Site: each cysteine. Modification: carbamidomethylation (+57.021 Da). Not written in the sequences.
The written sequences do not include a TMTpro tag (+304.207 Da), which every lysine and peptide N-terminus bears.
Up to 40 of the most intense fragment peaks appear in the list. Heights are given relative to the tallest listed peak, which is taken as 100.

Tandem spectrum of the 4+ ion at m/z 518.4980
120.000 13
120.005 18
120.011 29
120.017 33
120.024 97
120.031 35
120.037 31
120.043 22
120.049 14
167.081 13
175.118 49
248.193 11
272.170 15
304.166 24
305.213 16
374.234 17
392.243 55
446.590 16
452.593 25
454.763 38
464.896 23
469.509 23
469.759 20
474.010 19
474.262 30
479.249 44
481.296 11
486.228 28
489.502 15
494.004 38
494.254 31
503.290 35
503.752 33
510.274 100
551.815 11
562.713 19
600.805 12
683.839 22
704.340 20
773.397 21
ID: SPPPRS[+79.9663]PPPS[+79.9663]PPTHR, 98%
Modifications: phosphorylation on S6 and phosphorylation on S10; Molecular formula: C79[13C]7H138N24[15N]2O29P2; Calculated mass: 2069.9774 Da; Mass error: -7.0 ppm; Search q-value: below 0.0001; Precursor neutral mass: 2069.963 Da; Residues the ladder does not order: P2-S6, P9-S10, P12-H14
Matched peaks: {"175.118": "y1", "304.166": "y5 2+", "305.213": "whole tag", "392.243": "b1", "454.763": "b6-H3PO4 2+", "494.004": "precursor-H3PO4 4+", "494.254": "precursor-H3PO4 4+ isotope", "503.290": "b7-H3PO4 2+", "503.752": "b6 2+", "510.274": "y4", "551.815": "b8-H3PO4 2+", "600.805": "b8 2+", "683.839": "b10-H3PO4 2+", "773.397": "y7-H3PO4"}

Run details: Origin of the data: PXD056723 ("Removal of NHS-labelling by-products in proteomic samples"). The study's record names Homo sapiens and Bos taurus. Experimental condition: strain: Expi293; material: cell line tryptic peptides; treatment: pooled quench conditions; extract: phosphopeptide enriched (Zr IMAC); pooled channels: Tris, hydroxylamine, methylamine quench. Digestion enzyme: trypsin. MS/MS on Orbitrap Ascend, fragmentation by HCD.